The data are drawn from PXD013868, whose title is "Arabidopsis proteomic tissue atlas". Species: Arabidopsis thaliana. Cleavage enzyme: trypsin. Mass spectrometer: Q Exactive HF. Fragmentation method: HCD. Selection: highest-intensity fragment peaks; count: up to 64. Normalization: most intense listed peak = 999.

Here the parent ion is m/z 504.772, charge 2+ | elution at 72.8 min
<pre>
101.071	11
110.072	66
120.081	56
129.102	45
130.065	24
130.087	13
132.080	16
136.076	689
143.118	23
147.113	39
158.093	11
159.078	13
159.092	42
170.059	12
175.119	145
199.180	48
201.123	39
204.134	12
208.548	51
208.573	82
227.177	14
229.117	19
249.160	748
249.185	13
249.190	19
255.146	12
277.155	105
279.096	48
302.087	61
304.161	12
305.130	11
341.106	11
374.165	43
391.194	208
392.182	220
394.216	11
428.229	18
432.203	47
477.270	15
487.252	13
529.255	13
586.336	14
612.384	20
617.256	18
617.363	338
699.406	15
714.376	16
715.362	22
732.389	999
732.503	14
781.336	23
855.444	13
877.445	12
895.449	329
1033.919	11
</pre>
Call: LYDLLSER
Chance of being right: 0.99
Other candidates: nothing close
PTMs: none
Chemical formula: C45H73N11O15
Theoretical neutral mass: 1007.5288 Da
Intensity explained: 82%
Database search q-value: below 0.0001
Stretches of unproven order: none
Peaks accounted for:
<pre>
101.071	11 (unknown)
110.072	66 (unknown)
120.081	56 (unknown)
129.102	45 (unknown)
130.065	24 (unknown)
130.087	13 (unknown)
132.080	16 (unknown)
136.076	689 (imm(Y))
143.118	23 (unknown)
147.113	39 (unknown)
158.093	11 (y1-NH3)
159.078	13 (unknown)
159.092	42 (unknown)
170.059	12 (unknown)
175.119	145 (y1)
199.180	48 (int(LL-CO))
201.123	39 (int(LS))
204.134	12 (unknown)
208.548	51 (unknown)
208.573	82 (unknown)
227.177	14 (int(LL))
229.117	19 (int(DL))
249.160	748 (a2)
249.185	13 (unknown)
249.190	19 (unknown)
255.146	12 (unknown)
277.155	105 (b2)
279.096	48 (int(YD))
302.087	61 (unknown)
304.161	12 (y2)
305.130	11 (unknown)
341.106	11 (unknown)
374.165	43 (unknown)
391.194	208 (y3)
392.182	220 (b3)
394.216	11 (unknown)
428.229	18 (unknown)
432.203	47 (unknown)
477.270	15 (unknown)
487.252	13 (b4-H2O)
529.255	13 (unknown)
586.336	14 (unknown)
612.384	20 (unknown)
617.256	18 (unknown)
617.363	338 (y5)
699.406	15 (unknown)
714.376	16 (y6-H2O)
715.362	22 (y6-NH3)
732.389	999 (y6)
732.503	14 (unknown)
781.336	23 (unknown)
855.444	13 (unknown)
877.445	12 (y7-H2O)
895.449	329 (y7)
1033.919	11 (unknown)
</pre>